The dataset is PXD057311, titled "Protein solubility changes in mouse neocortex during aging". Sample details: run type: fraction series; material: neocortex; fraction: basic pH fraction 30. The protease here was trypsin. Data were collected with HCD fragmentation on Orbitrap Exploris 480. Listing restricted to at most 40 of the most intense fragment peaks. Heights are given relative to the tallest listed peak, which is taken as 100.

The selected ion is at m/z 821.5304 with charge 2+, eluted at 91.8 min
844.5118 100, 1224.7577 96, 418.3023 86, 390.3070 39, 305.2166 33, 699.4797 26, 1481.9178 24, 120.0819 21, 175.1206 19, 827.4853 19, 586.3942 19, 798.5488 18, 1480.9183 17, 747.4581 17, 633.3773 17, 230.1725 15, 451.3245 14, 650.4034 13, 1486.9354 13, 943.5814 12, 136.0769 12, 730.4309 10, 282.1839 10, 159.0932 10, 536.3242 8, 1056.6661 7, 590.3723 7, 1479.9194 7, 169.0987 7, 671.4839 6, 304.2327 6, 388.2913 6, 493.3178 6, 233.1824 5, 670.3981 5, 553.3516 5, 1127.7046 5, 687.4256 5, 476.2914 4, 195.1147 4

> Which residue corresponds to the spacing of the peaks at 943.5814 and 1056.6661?
Measured gap 113.0847 versus residue mass 113.0841: a match to leucine or isoleucine (L/I).

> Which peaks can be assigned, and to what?
175.1206 is y1, 553.3516 is y5, 650.4034 is y6, 747.4581 is y7, 844.5118 is y8, 943.5814 is y9, 1056.6661 is y10, 1127.7046 is y11, 1224.7577 is y12, 418.3023 is b1, 586.3942 is b3, 699.4797 is b4, 798.5488 is b5, 536.3242 is y5-NH3, 633.3773 is y6-NH3, 730.4309 is y7-NH3, 827.4853 is y8-NH3, 390.3070 is a1, 671.4839 is a4, 169.0987 is internal-PA, 195.1147 is internal-PP, 282.1839 is internal-PAL, 476.2914 is internal-PPPAL, 305.2166 is intact tag

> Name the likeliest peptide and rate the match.
[+304.2071]-LPALVPPPPPALR
Estimated confidence: confident

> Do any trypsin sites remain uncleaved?
No site was missed.

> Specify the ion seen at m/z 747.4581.
The ion y7 accounts for m/z 747.4581: the last 7 residues (PPPPALR), charge 1+.

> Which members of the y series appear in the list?
y1, y5, y6, y7, y8, y9, y10, y11 and y12.

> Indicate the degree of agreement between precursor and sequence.
Taking 821.5224 as the calculated m/z, the error equals +9.7 ppm.